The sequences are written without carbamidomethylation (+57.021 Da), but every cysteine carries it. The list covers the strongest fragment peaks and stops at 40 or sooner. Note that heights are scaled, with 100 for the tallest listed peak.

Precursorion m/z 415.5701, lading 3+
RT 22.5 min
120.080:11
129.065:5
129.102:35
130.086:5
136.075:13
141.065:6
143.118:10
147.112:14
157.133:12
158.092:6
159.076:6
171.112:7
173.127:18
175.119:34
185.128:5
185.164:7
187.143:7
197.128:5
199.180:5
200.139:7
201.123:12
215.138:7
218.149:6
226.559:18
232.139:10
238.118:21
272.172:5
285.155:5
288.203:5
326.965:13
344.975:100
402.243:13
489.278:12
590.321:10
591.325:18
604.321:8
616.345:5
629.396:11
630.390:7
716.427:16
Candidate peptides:
1) KAIITGGDSGIGR - 45%
2) KALITGGDSGIGR - 45%
Leucine and isoleucine cannot be told apart here.
Observed mass: 1243.688 Da
Fragment annotation for the first candidate:
120.080:11 [?]
129.065:5 [?]
129.102:35 [?]
130.086:5 [?]
136.075:13 [?]
141.065:6 [?]
143.118:10 [?]
147.112:14 [?]
157.133:12 [?]
158.092:6 [y1-NH3]
159.076:6 [?]
171.112:7 [?]
173.127:18 [?]
175.119:34 [y1]
185.128:5 [?]
185.164:7 [?]
187.143:7 [?]
197.128:5 [?]
199.180:5 [?]
200.139:7 [b2]
201.123:12 [?]
215.138:7 [?]
218.149:6 [?]
226.559:18 [?]
232.139:10 [y2]
238.118:21 [?]
272.172:5 [?]
285.155:5 [?]
288.203:5 [?]
326.965:13 [?]
344.975:100 [?]
402.243:13 [y4]
489.278:12 [y5]
590.321:10 [?]
591.325:18 [?]
604.321:8 [?]
616.345:5 [?]
629.396:11 [?]
630.390:7 [?]
716.427:16 [?]

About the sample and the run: Experimental condition: material: tomb wall material. Enzyme used for proteolysis: trypsin. Run on Orbitrap Exploris 480, fragmented with HCD.